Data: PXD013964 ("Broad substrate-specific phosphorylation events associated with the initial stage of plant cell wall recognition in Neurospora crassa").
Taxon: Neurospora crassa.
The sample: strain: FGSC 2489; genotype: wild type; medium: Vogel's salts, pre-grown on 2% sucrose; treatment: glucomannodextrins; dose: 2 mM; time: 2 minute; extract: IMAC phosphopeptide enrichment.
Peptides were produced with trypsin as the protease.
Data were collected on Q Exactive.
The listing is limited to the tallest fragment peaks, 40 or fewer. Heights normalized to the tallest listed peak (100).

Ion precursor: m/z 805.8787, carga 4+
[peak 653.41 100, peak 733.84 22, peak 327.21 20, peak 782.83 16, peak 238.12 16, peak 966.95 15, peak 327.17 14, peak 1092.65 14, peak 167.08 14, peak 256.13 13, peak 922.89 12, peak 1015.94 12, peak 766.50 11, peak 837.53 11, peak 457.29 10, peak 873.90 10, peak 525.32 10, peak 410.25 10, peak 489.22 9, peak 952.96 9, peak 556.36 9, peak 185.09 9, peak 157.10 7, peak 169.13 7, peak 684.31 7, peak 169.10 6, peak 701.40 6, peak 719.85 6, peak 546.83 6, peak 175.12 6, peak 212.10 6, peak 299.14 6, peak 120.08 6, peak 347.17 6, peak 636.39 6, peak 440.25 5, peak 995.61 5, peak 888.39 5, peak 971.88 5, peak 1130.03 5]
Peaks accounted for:
457.29: y4
556.36: y5
653.41: y6
327.21: y6^2
766.50: y7
837.53: y8
1092.65: y11
546.83: y11^2
489.22: b4
782.83: b14-H3PO4^2
888.39: b16-H3PO4^2
971.88: b17-H2O^2
1015.94: b19-H3PO4^2
157.10: internal VG
167.08: internal SP-H2O
169.10: internal PA
185.09: internal SP
212.10: internal PN
238.12: internal SPA-H2O
256.13: internal SPA
299.14: internal PNS
327.17: internal APSA
410.25: internal PVGR
440.25: internal PSAAL
Proposed peptide: NSMRPATES[Phospho]REGS[Phospho]VPNSPAPSAALPVGRPK (confidence 25%); else NSMRPAT[Phospho]ES[Phospho]REGSVPNSPAPSAALPVGRPK (confidence 20%); else NSMRPAT[Phospho]ESREGS[Phospho]VPNSPAPSAALPVGRPK (confidence 20%); else NSMRPATESREGS[Phospho]VPNS[Phospho]PAPSAALPVGRPK (confidence 5%); else other (confidence 30%)